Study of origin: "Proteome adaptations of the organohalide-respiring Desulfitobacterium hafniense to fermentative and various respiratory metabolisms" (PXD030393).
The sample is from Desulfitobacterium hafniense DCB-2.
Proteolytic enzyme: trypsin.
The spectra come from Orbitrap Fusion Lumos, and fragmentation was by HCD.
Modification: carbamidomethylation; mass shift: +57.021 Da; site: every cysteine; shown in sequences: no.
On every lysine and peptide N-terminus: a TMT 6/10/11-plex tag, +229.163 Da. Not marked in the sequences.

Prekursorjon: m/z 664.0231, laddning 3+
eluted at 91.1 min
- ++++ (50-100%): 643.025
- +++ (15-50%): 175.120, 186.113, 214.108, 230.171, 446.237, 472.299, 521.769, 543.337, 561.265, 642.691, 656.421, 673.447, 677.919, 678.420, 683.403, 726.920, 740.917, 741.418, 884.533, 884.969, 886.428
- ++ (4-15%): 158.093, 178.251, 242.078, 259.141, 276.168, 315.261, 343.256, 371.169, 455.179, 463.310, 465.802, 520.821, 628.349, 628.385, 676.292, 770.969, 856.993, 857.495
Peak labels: 158.093 [y1-NH3] | 175.120 [y1] | 230.171 [tag ion] | 259.141 [y2-NH3] | 276.168 [y2] | 315.261 [a1] | 343.256 [b1] | 446.237 [y4-CH4SO] | 472.299 [b2] | 520.821 [b7^2+] | 543.337 [b3] | 561.265 [y5-CH4SO] | 642.691 [precursor-CH4SO^3+] | 656.421 [b4] | 676.292 [y6-CH4SO] | 683.403 [b10^2+] | 740.917 [b11^2+] | 741.418 [b11^2+ M+1] | 884.533 [b6] | 886.428 [y8-CH4SO]
Ranked matches: {"IEAILDRPLDDM[Oxidation]STR": "99%"}
Molecular formula: C81[13C]4H145N22[15N]O29S
Precursor mass error: +3.6 ppm
Organism: Desulfitobacterium hafniense
Measured neutral mass: 1989.047 Da